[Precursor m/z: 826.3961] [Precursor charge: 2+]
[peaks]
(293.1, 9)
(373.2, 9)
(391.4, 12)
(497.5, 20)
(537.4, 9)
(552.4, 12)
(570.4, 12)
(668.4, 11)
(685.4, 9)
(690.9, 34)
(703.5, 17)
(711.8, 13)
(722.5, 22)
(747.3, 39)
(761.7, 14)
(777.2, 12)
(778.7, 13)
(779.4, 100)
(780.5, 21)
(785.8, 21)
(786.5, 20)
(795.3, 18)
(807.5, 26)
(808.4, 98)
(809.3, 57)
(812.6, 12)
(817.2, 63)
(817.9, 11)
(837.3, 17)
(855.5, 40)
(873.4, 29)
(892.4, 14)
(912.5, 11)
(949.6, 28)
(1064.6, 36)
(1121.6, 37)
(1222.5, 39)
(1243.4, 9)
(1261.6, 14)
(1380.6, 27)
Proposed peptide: SAIGTTGN(deam)GIGPAYEDK
How sure: high
Alternatives: n/a
Modified residues: deamidation on N8; Chemical formula: C70H110N18O28; Error: +2.4 ppm; Explained intensity: 62%; Cleavages seen: 10 of 16; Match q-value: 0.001; Measured neutral mass: 1650.778 Da; Order not fixed by the main ion series: S1-A2, G4-T5, P12-Y14, E15-K17
What each peak is: 391.4 (y3) | 722.5 (y6) | 779.4 (y7) | 892.4 (y8) | 949.6 (y9) | 1064.6 (y10) | 1121.6 (y11) | 1222.5 (y12) | 1380.6 (y14) | 690.9 (y14++) | 747.3 (y15++) | 703.5 (b8) | 873.4 (b10) | 1261.6 (b14) | 373.2 (y3-H2O) | 552.4 (y11-H2O++) | 570.4 (b7-H2O) | 685.4 (b8-H2O) | 855.5 (b10-H2O) | 912.5 (b11-H2O) | 817.2 (parent-H2O++) | 780.5 (y7 13C)

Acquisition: Organisms in this study: Bathymodiolus thermophilus and Bathymodiolus azoricus. Sample details: material: gill tissue. The peptides result from digestion with trypsin. Fragment m/z values are accurate only to about 0.5.